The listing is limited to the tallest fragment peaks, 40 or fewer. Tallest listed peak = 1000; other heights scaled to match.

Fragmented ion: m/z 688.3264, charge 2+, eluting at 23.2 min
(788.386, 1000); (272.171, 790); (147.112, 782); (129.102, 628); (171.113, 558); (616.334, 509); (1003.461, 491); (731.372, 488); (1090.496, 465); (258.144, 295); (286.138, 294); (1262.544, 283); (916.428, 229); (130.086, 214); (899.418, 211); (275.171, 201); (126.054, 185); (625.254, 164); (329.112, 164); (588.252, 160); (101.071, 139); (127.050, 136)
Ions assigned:
ion	m/z
y1	147.112
y2	275.171
y5	616.334
y6	731.372
y7	788.386
y8	916.428
y9	1003.461
y10	1090.496
y12	1262.544
b2	171.113
b3	286.138
b6	588.252
y1-H2O	129.102
y1-NH3	130.086
y8-NH3	899.418
a3	258.144
Q immonium	101.071
Interpretation: IGDSSQGDNNLQK (99%)
Theoretical neutral mass: 1374.6375 Da
Mass error: +0.5 ppm
Intensity explained: 83%
Backbone bonds with an ion: 10 of 12
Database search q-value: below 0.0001
Source protein: Ubiquitin-protein ligase E3A (UBE3A, Q05086)
Protein positions: 214-226
Observed mass: 1374.638 Da
Stretches of unproven order: N9-L11

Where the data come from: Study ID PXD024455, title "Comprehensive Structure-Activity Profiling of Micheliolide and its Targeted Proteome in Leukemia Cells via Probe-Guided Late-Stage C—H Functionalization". Biological source: Homo sapiens. Sample details: strain: M9-ENL1; material: cell lysate; extract: neutravidin pull-down with biotinylated micheliolide probe. Peptides were generated by digestion with trypsin. These are HCD spectra acquired on Q Exactive Plus.